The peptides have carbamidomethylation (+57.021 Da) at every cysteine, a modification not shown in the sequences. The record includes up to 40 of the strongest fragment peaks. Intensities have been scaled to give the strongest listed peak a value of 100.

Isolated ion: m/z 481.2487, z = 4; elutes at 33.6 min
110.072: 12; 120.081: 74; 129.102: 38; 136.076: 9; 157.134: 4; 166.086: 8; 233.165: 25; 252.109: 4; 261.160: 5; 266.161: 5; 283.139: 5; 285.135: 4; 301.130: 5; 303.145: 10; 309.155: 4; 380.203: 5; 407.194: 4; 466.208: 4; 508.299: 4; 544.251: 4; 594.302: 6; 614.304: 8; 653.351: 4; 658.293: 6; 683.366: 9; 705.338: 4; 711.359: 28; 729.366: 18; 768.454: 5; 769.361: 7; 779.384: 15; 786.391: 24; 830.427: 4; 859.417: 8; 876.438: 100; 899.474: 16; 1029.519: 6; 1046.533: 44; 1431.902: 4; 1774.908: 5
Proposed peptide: FLKNHKYDPGQKYHF, probability 99%
Mods: none | Calculated monoisotopic mass: 1920.9635 Da | Precursor mass error: +1.1 ppm | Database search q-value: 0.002 | Precursor neutral mass: 1920.966 Da | Order not fixed by the main ion series: K3-K6, Y7-D8, G10-Q11
Assigned peaks:
m/z 110.07: H immonium
m/z 120.08: F immonium
m/z 136.08: Y immonium
m/z 166.09: y1
m/z 233.17: a2
m/z 252.11: int NH
m/z 261.16: b2
m/z 266.16: int HK
m/z 283.14: int PGQ
m/z 285.14: y2-H2O
m/z 301.13: int YH
m/z 303.15: y2
m/z 380.20: int KNH
m/z 407.19: int KYD
m/z 466.21: y3
m/z 508.30: int KNHK
m/z 544.25: int HKYD
m/z 594.30: y4
m/z 705.34: y5-NH3
m/z 711.36: int PGQKYH
m/z 768.45: b6
m/z 779.38: y6
m/z 859.42: y7-NH3
m/z 876.44: y7
m/z 1029.52: b8-NH3
m/z 1046.53: b8
m/z 1774.91: y14

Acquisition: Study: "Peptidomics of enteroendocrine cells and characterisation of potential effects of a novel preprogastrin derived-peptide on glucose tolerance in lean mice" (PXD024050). The sample comes from Mus musculus. Peptidomics of mouse enteroendocrine cells (FACS-purified NeuroD1/YFP-positive cells), gastrointestinal tissue and primary intestinal culture supernatants to identify novel gut-derived peptides. Designs include regional comparison along the gut, basal versus forskolin/IBMX/glucose-stimulated secretion, and lean versus high fat diet-fed mice. Selected candidate peptides were then tested in vivo for effects on glucose tolerance. These are peptides measured without any protease digest. Acquisition instrument: Q Exactive.